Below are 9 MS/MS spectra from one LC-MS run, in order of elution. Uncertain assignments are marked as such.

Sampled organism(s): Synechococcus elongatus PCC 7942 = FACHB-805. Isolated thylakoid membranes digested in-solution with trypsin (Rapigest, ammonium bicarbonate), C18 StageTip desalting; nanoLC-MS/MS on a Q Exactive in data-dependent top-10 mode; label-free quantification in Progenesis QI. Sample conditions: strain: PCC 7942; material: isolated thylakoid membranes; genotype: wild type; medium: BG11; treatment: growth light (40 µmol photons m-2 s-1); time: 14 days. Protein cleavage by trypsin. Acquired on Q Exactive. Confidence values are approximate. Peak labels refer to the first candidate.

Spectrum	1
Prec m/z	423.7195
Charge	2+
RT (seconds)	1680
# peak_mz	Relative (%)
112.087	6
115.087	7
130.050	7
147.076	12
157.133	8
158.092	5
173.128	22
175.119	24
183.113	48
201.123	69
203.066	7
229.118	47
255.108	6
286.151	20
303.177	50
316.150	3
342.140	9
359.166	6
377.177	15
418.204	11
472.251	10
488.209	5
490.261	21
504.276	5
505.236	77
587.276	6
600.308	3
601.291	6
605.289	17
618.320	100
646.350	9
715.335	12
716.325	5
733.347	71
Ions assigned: immonium R-17 = 112.087, y1-17 = 158.092, y1 = 175.119, a2 = 201.123, int. SD = 203.066, b2 = 229.118, int. ISD = 316.150, y3-18 = 359.166, y3 = 377.177, y4-18 = 472.251, y4 = 490.261, y5-18 = 600.308, y5-17 = 601.291, y5 = 618.320
Top candidate: VEQISDR
Probability correct: 0.80

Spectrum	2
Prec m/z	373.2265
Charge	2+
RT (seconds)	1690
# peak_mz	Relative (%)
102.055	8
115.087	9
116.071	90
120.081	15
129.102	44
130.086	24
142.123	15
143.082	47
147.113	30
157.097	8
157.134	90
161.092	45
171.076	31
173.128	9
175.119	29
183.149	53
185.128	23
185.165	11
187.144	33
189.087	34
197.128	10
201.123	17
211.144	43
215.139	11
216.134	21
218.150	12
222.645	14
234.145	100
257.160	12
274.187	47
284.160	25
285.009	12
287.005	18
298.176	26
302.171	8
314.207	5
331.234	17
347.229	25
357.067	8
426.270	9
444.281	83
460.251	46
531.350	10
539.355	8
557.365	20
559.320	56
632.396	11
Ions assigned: y1-18 = 129.102, y1-17 = 130.086, y1 = 147.113, a2 = 161.092, b2-18 = 171.076, b2 = 189.087, y2-18 = 216.134, y4(2+) = 222.645, y2 = 234.145, b3-18 = 284.160, int. PLS = 298.176, b3 = 302.171, y3 = 347.229, y4-18 = 426.270, y4 = 444.281, y5-18 = 539.355, y5 = 557.365
Top candidate: STLPLSK
Probability correct: 0.90
Formula: C33H60N8O11 | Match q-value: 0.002

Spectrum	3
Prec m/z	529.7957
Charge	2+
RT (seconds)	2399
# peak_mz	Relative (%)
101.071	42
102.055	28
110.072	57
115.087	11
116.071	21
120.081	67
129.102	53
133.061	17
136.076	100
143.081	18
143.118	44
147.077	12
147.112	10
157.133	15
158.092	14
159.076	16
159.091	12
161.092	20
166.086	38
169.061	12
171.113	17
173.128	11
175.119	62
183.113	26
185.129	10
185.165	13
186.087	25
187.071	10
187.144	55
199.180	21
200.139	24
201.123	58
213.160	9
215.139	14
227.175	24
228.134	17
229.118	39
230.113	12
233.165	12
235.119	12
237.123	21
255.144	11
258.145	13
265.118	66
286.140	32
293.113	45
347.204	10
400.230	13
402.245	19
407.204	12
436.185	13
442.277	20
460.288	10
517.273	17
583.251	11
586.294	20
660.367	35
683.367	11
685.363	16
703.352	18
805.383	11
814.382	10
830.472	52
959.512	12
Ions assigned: immonium E = 102.055, y1-17 = 158.092, y1 = 175.119, a2 = 201.123, b2 = 229.118, a3 = 258.145, b3 = 286.140, y3 = 347.204, y4-18 = 442.277, y4 = 460.288, y6 = 660.367, y8 = 830.472, y9 = 959.512
Top candidate: VEGIEAIATR
Probability correct: 0.95
Formula: C45H79N13O16 | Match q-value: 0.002

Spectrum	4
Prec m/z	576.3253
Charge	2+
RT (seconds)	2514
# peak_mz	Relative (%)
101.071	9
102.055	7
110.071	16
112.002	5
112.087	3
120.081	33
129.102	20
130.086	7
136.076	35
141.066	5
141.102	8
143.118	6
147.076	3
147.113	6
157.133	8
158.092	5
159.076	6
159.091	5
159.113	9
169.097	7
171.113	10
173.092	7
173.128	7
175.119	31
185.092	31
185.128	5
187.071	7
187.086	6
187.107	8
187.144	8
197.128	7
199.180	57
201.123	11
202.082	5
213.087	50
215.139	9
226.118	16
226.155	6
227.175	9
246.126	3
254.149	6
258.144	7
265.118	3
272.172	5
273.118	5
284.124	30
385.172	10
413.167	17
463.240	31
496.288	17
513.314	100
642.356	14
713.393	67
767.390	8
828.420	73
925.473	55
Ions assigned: immonium Q = 101.071, immonium E = 102.055, immonium R-17 = 112.087, y1-17 = 158.092, int. DA-28 = 159.076, y1 = 175.119, int. PD-28 = 185.092, int. DA = 187.071, a2 = 199.180, int. PD = 213.087, int. PQ = 226.118, b2 = 227.175, int. PDA = 284.124, int. PDAE = 413.167, y8(2+) = 463.240, y4-17 = 496.288, y4 = 513.314, y5 = 642.356, y6 = 713.393, y7 = 828.420, y8 = 925.473
Top candidate: LLPDAEPQLR
Probability correct: 0.99
Formula: C51H86N14O16 | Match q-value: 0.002

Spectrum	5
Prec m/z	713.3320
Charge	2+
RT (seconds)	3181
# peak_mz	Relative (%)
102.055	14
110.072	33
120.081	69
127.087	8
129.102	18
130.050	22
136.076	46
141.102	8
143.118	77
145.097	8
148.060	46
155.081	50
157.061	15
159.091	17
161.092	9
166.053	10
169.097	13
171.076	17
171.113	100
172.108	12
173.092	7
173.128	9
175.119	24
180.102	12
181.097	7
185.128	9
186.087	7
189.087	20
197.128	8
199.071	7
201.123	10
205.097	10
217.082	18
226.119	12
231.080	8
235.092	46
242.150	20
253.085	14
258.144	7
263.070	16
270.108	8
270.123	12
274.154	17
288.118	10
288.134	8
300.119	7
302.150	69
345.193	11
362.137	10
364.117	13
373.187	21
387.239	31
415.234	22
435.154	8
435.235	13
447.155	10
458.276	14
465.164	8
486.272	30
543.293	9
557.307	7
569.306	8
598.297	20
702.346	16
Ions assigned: no assignments
Top candidate: no reliable match

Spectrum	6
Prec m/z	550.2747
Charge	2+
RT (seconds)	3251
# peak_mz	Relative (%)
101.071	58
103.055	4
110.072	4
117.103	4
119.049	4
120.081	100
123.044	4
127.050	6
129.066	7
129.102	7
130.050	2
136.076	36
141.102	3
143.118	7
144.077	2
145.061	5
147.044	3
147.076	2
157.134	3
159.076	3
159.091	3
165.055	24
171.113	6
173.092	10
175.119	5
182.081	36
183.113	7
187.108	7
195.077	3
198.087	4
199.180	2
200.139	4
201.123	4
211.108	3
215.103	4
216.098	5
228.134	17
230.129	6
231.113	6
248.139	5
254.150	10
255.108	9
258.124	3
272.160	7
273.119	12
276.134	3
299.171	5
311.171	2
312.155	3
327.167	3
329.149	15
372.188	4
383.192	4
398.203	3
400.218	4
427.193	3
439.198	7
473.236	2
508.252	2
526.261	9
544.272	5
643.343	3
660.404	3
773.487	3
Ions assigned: immonium Q = 101.071, immonium F = 120.081, b2-18 = 127.050, immonium Y = 136.076, int. AV-28 = 143.118, b2 = 145.061, int. AV = 171.113, int. TA = 173.092, y1 = 182.081, int. VT-18 = 183.113, int. SQ-18 = 198.087, int. QV-28 = 200.139, int. VT = 201.123, int. SQ = 216.098, int. QV = 228.134, int. QF-28 = 248.139, int. VTA-18 = 254.150, b3-18 = 255.108, int. VTA = 272.160, b3 = 273.119, int. QF = 276.134, int. AVQ = 299.171, y2 = 329.149, b4 = 372.188, int. QVTA = 400.218, y3-18 = 439.198, b5 = 473.236, b6-18 = 526.261, b6 = 544.272, b7 = 643.343
Top candidate: GSQVTAVQFY
Probability correct: 0.98
Formula: C50H74N12O16 | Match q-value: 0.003

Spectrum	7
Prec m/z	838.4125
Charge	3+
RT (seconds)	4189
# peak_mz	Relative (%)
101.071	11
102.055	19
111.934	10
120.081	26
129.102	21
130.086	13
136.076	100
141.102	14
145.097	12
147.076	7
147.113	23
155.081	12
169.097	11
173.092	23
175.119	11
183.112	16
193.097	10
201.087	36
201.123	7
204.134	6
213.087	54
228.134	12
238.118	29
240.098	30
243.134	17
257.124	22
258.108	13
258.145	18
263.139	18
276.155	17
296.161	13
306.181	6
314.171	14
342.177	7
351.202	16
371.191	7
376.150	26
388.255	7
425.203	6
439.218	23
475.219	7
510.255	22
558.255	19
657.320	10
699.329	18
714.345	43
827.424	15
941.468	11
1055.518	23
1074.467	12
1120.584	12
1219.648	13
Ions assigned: immonium Q = 101.071, a1 = 102.055, immonium F = 120.081, y1-18 = 129.102, y1-17 = 130.086, immonium Y = 136.076, y1 = 147.113, a2 = 173.092, int. VT-18 = 183.112, b2 = 201.087, int. VT = 201.123, int. PD = 213.087, int. LN = 228.134, int. EQ-18 = 240.098, int. LE = 243.134, int. QQ = 257.124, int. EQ = 258.108, y2-18 = 258.145, int. YV = 263.139, y2 = 276.155, b3-18 = 296.161, b3 = 314.171, int. LNN = 342.177, int. LEQ = 371.191, int. PDY = 376.150, b4-18 = 425.203, y3 = 439.218, int. PDYV = 475.219, y4 = 510.255, y5 = 657.320, b6 = 699.329, y6 = 714.345, y7 = 827.424, y8 = 941.468, y9 = 1055.518, b9 = 1074.467
Top candidate: EALEQQPDYVTALNNLGFAYEK
Probability correct: 0.99
Formula: C113H169N27O38 | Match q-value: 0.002

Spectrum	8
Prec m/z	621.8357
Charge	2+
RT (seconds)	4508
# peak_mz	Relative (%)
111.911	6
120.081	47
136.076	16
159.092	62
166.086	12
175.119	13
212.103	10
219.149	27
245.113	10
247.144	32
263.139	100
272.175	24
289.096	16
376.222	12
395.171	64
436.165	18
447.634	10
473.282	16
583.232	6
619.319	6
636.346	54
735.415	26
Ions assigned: immonium Y = 136.076, immonium W = 159.092, y1 = 175.119, int. VY = 263.139, int. LVY = 376.222, b3 = 395.171, y4 = 473.282, y5-17 = 619.319, y5 = 636.346, y6 = 735.415
Top candidate: [Gln->pyro-Glu]-QPWLVYGQLR
Probability correct: 0.95
Formula: C60H87N15O14 | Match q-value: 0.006

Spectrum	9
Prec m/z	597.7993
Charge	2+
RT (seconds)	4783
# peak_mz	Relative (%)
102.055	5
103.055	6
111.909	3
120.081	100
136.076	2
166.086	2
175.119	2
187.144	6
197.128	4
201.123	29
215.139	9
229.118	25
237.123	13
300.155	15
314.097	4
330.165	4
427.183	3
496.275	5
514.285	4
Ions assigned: no assignments
Top candidate: no reliable match